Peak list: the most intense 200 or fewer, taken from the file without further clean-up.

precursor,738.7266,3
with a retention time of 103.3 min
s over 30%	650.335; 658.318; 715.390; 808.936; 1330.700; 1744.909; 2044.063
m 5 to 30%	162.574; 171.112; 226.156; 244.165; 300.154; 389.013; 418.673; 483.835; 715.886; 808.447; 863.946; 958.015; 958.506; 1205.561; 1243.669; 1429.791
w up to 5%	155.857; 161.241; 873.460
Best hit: AVEGLESVVASTGLVKPGEM[Oxidation]PK (90%)
Formula: C96H164N24O33S
Theoretical neutral mass: 2213.1613 Da
Precursor mass error: -1.5 ppm
Explained intensity: 65%
Source protein: Gamma-synuclein (sncga, A0A6P6L7B8)
Neutral mass: 2213.158 Da
Order not shown by the fragments: A1-V2, G4-L5, S7-V8, A10-M20, P21-K22
Labelled peaks: 244.17 -> y2 | 1330.70 -> y13 | 715.39 -> y14 2+ | 808.45 -> y16 2+ | 1744.91 -> y17 | 958.02 -> y19 2+ | 2044.06 -> y20 | 171.11 -> b2 | 300.15 -> b3 | 226.16 -> y2-H2O | 863.95 -> y17-H2O 2+ | 715.89 -> y14 2+ isotope

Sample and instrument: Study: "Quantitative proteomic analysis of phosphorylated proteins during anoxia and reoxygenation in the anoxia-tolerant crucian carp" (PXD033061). The specimen is from Carassius carassius. Conditions of this sample: material: brain; extract: phosphopeptides (TiO2 enrichment). Digest: trypsin. Note that the instrument was Q Exactive.